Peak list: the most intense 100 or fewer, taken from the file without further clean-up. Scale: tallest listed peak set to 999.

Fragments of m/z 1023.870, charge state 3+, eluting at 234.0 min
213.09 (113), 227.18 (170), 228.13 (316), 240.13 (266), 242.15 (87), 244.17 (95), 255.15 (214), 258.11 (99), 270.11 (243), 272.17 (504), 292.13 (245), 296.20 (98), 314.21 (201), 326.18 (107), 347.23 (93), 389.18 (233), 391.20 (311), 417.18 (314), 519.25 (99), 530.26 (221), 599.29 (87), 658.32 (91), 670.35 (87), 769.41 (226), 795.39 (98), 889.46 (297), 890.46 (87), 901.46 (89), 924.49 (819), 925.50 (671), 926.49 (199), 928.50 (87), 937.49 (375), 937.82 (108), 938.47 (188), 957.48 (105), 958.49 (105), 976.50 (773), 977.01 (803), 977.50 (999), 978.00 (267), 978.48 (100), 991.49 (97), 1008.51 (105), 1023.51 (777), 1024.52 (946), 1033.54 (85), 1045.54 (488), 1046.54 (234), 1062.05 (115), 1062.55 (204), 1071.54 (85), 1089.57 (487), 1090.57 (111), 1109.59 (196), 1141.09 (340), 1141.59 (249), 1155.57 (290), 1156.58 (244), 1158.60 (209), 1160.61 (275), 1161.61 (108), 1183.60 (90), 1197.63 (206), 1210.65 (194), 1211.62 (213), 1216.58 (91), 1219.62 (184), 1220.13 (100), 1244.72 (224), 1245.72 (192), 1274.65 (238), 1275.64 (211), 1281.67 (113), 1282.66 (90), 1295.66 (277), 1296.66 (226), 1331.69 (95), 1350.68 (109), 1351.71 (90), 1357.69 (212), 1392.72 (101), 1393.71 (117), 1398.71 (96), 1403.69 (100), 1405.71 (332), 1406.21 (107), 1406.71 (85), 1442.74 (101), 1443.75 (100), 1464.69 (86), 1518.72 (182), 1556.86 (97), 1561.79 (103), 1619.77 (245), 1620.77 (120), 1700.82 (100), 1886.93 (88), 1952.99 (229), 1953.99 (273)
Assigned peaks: 901.46: y(8), 1045.54: y(10) +GS, 1158.60: y(11) +I, 1295.66: y(12) +H, 1442.74: y(13) +F, 1952.99: y(18), 1033.54: y(19)(2+) +I, 1062.05: y(20)(2+) +G, 228.13: b(2) +NL, 391.20: b(3) +Y, 519.25: b(4) +Q, 1109.59: y(21)-H2O(2+), 928.50: b(8)-H2O, 1351.71: b(13)-H2O, 1274.65: b(24)-H2O(2+), 1046.54: y(10) M+1, 1062.55: y(20)(2+) M+1, 1296.66: y(12) M+1, 1443.75: y(13) M+1, 1953.99: y(18) M+1
Suggested sequence: NLYQLSNLGIPGVWAFHIGSTSPLDNVR picked at isotope +1 (0.75); or NLYQLSN[Deamidated]LGIPGVWAFHIGSTSPLDNVR (0.10)
Organism: Homo sapiens
Observed mass: 3068.588 Da (M+1 peak)

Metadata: Taxon: Homo sapiens. Sample conditions: strain: OVISE; material: cultured cells; genotype: ARID1A mutant with tet-inducible wild-type ARID1A; treatment: vehicle (DMSO); time: 96 h; medium: RPMI 1640 with 10% fetal calf serum. Proteins were cut into peptides with trypsin. Precursor fragmentation: HCD.